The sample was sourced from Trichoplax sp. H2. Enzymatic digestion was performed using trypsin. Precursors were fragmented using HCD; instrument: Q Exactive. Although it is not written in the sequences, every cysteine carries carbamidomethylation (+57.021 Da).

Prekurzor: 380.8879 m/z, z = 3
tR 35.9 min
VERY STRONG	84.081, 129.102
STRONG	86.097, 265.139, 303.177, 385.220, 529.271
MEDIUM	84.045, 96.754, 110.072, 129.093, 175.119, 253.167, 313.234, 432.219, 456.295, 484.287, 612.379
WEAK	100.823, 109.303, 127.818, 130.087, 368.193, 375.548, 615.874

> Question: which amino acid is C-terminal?
R (arginine).

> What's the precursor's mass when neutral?
It is 1139.642 Da, since (m/z − 1.00728) × 3 gives that value.

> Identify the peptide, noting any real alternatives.
LRDVKPEQR, 0.99

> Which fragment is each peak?
84.045	imm E-H2O
84.081	imm K-NH3
86.097	imm L/I
175.119	y1
253.167	b2-NH3
265.139	y4++
303.177	y2
368.193	b3-NH3
385.220	b3
432.219	y3
456.295	a4
484.287	b4
529.271	y4
612.379	b5